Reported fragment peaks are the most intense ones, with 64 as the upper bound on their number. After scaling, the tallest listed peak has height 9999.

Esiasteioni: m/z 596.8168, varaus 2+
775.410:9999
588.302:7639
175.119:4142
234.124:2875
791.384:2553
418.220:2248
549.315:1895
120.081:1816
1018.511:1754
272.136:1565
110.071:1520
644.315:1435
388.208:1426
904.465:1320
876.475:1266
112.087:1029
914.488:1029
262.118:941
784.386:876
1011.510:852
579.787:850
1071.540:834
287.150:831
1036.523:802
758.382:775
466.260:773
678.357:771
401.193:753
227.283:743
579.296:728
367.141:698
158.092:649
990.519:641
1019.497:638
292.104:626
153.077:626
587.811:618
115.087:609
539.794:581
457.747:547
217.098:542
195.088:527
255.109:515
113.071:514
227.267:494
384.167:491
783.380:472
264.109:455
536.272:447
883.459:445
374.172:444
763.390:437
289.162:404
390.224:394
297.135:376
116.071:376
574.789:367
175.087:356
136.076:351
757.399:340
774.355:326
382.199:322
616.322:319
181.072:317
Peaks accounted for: y1 +R (175.119) | y2 +N (289.162) | y4 +FI (549.315) | y5 +E (678.357) | y6 +P (775.410) | y6^2 (388.208) | y7^2 +R (466.260) | y8^2 +F (539.794) | b2 +NF (262.118) | b3 +R (418.220) | b5 +PE (644.315) | b6 +F (791.384) | b7 +I (904.465) | b8 +N (1018.511) | y1-NH3 (158.092) | y2-NH3 (272.136) | y6-H2O (757.399) | y6-NH3 (758.382) | y7-NH3 (914.488) | y7-NH3^2 (457.747) | b3-NH3 (401.193) | b6-NH3 (774.355) | a2 (234.124) | a3 (390.224) | a5 (616.322) | a6 (763.390) | a7 (876.475) | a8 (990.519) | precursor-H2O^2 (587.811) | precursor-NH3^2 (588.302) | internal-PEF (374.172) | immonium R-NH3 (112.087) | immonium F (120.081)
Best hit: NFRPEFINR 99%
PTMs: none
Calculated monoisotopic mass: 1191.6149 Da
Cleavages seen: 8 of 8
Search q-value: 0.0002
Measured neutral mass: 1191.619 Da
Peptide ends: one end was not made by the enzyme

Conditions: Protease used: trypsin. Fragmented using HCD.